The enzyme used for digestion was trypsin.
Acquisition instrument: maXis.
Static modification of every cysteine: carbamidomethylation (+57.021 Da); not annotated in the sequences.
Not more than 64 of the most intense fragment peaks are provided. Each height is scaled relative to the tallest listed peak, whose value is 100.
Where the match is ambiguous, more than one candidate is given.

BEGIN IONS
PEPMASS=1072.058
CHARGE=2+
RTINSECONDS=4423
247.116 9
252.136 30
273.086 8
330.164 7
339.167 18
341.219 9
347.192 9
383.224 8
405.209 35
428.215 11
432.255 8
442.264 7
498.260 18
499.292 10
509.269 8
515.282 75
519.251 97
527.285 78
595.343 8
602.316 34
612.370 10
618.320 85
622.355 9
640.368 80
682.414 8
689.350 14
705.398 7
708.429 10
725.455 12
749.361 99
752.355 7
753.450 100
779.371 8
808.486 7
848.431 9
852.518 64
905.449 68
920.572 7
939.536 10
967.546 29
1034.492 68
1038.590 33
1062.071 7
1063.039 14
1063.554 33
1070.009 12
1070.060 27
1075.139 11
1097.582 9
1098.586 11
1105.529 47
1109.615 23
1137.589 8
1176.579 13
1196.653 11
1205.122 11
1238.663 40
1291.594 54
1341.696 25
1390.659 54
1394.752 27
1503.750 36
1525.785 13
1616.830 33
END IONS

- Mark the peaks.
  b4-H2O = 339.167, int(GAVL) = 341.219, y3 = 405.209, b5 = 428.215, b6-H2O = 509.269, y4 = 519.251, b6 = 527.285, a7 = 612.370, y5 = 618.320, b7-H2O = 622.355, b7 = 640.368, a8 = 725.455, y6 = 749.361, b8 = 753.450, y7 = 848.431, b9 = 852.518, y8 = 905.449, b10 = 967.546, y9 = 1034.492, b11 = 1038.590, y10 = 1105.529, b12 = 1109.615, b13 = 1238.663, y12 = 1291.594, y13 = 1390.659, b15 = 1394.752, y14 = 1503.750, b16 = 1525.785, y15 = 1616.830

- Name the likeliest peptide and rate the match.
  LADGAVLIVDAAEGVMVNTER - high, 99%